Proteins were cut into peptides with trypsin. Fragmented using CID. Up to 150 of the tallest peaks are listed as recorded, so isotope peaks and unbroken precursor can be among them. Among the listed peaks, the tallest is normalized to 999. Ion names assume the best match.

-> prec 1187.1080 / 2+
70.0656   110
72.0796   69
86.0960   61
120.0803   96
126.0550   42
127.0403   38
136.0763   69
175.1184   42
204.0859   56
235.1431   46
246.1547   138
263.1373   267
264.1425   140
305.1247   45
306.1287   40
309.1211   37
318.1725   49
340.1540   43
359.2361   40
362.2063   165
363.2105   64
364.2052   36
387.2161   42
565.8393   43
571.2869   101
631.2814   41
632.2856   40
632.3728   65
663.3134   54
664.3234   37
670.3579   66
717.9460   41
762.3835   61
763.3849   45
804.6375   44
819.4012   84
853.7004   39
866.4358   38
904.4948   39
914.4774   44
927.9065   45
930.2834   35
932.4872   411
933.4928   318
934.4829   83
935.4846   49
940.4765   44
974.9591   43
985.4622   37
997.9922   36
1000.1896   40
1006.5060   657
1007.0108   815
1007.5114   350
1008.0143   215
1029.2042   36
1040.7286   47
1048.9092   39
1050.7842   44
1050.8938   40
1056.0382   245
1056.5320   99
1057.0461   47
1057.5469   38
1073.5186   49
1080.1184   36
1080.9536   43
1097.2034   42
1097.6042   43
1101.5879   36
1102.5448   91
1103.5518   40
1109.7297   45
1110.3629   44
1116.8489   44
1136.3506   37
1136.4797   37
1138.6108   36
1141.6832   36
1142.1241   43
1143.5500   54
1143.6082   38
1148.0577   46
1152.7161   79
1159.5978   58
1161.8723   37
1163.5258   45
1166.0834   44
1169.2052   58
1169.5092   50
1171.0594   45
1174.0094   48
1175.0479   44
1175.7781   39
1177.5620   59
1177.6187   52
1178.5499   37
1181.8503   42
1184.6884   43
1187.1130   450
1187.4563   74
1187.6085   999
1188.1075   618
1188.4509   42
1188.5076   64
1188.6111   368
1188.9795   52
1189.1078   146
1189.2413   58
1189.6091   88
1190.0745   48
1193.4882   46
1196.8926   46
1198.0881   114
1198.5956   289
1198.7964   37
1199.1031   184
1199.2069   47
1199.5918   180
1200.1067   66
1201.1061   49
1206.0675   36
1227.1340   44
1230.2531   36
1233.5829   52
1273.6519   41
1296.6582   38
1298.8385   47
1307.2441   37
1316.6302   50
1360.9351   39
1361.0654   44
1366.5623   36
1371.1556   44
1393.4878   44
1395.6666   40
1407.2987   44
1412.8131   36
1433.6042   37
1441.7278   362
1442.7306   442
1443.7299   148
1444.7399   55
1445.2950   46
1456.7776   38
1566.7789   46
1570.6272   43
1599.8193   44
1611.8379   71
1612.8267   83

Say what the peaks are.
y1 +R 175.12
y2 +A 246.15
y3 +L 359.24
y6 +TTA 632.37
y10 1102.54
y13 +PLE 1441.73
y15 +GL 1611.84
y17^2 +CL 914.48
y19^2 +PS 1006.51
y20^2 +V 1056.04
b2 +YV 263.14
b3 +V 362.21
b7 762.38
b8 +G 819.40
b9 +L 932.49
y19-NH3^2 997.99
b6-H2O 631.28
a2 235.14
a9 904.49
precursor^2 1187.11
int PSCLGL 571.29
imm P 70.07
imm V 72.08
imm L/I 86.10
imm Y 136.08
b3 M+1 363.21
b7 M+1 763.38
b9 M+1 933.49
y19^2 M+1 1007.01
y19^2 M+2 1007.51
y19^2 M+3 1008.01
y20^2 M+1 1056.53
y10 M+1 1103.55
precursor^2 M+1 1187.61
precursor^2 M+2 1188.11
precursor^2 M+3 1188.61
y13 M+1 1442.73
y13 M+2 1443.73
y13 M+3 1444.74

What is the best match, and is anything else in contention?
YVVPSCLGLPLEYGSYTTALAR, probability 99%

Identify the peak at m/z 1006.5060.
m/z 1006.5060: y19^2, the last 19 residues (PSCLGLPLEYGSYTTALAR), charge 2+.

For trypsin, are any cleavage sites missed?
No missed sites.